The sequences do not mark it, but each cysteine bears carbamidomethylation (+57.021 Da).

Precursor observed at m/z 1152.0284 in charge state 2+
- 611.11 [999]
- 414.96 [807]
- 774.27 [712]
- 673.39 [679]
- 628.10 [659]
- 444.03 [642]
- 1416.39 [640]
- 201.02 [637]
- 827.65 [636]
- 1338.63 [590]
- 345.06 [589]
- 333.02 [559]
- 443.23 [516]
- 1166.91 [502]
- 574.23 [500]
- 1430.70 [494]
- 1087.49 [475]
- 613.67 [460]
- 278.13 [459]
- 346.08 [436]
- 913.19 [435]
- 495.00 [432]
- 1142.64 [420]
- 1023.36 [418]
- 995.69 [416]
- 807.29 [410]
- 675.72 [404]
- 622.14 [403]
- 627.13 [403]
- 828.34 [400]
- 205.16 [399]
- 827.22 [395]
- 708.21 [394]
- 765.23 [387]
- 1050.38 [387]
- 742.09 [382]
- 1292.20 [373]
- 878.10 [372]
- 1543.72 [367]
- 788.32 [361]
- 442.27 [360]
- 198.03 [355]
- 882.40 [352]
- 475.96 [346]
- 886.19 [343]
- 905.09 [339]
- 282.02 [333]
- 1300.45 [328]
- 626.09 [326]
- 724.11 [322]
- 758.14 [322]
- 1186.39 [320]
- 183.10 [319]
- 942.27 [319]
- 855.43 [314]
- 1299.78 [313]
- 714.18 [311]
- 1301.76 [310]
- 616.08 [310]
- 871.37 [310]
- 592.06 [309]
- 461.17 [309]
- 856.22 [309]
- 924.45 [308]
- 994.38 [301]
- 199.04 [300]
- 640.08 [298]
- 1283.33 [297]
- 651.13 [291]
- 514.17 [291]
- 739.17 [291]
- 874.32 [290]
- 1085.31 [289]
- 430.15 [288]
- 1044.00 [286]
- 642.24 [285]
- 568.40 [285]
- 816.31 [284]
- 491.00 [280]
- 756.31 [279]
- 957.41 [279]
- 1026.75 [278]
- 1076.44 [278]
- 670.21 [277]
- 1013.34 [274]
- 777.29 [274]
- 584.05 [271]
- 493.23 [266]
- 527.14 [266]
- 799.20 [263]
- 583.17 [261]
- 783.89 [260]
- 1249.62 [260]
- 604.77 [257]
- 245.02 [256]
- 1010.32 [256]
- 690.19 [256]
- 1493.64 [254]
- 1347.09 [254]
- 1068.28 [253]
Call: VNDDSDNLMNTFYTVLQEGK
Match confidence: 90%
Alternatives: nothing close
PTMs: none; Chemical formula: C98H151N25O37S; Mass error: -0.0 ppm; Matched intensity: 18%; Bonds covered: 9 of 19; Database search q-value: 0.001; From protein: Tetratricopeptide TPR_2 (Tery_0607, Q118M3); Location: 901-920; Organism: Trichodesmium erythraeum
Marked peaks: 774.27 -> y7 | 673.39 -> y6 | 628.10 -> b6-H2O | 444.03 -> b4 | 333.02 -> y3 | 574.23 -> y5 | 1430.70 -> y12 | 1142.64 -> parent-H2O²⁺ | 742.09 -> b7-H2O | 1543.72 -> y13 | 1299.78 -> y11 | 461.17 -> y4 | 514.17 -> b5-NH3 | 756.31 -> y7-H2O

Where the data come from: The sample analysed here came from Trichodesmium erythraeum IMS101. Experimental condition: strain: IMS101. Digestion enzyme: trypsin. The instrument was Orbitrap Fusion. Expect fragment mass errors of up to 0.5 m/z.